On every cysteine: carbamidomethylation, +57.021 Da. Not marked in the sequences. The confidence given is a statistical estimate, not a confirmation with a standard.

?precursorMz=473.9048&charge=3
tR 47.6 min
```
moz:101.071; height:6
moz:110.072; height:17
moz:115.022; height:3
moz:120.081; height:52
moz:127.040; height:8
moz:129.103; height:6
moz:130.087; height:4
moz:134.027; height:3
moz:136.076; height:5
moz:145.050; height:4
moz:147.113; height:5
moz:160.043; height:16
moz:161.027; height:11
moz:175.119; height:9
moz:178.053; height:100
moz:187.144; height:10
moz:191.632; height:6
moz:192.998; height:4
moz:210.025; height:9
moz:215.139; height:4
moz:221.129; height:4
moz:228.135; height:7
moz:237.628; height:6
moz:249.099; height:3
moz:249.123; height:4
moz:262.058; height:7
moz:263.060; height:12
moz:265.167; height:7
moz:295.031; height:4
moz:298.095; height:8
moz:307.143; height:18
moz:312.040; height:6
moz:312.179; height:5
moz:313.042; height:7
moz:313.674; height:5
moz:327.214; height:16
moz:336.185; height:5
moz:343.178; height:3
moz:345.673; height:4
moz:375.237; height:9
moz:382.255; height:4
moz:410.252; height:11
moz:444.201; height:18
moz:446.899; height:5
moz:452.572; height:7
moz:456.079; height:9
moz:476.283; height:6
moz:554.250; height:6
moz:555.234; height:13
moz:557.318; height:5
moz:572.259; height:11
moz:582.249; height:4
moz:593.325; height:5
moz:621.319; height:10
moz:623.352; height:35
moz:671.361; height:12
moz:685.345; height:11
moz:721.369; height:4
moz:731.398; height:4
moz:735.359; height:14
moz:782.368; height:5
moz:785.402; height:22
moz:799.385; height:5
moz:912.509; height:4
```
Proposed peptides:
* RLGM(+15.99)FNIQHCK, near certain
Theoretical neutral mass: 1418.6911 Da
Neutral mass: 1418.693 Da
Marked peaks: 120.081 = immonium F; 307.143 = y2; 444.201 = y3; 110.072 = immonium H; 327.214 = b3; 735.359 = b6; 555.234 = y4-NH3; 671.361 = b6-CH4SO; 685.345 = y5; 410.252 = b4-CH4SO; 572.259 = y4; 621.319 = b5; 452.572 = precursor-CH4SO^3; 554.250 = y4-H2O; 101.071 = immonium Q; 129.103 = y1-H2O; 237.628 = b4^2; 782.368 = y6-NH3; 593.325 = a5; 557.318 = b5-CH4SO; 799.385 = y6; 147.113 = y1; 130.087 = y1-NH3; 912.509 = b8-CH4SO; 343.178 = y5^2

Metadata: The biological source of the sample is Homo sapiens. The sample: strain: Huh7.5; material: hepatoma cells; treatment: transfected with eYFP-ATZ; extract: GFP-Trap pull-down of eYFP-ATZ. Peptides were generated by digestion with trypsin. Spectra were acquired by HCD fragmentation.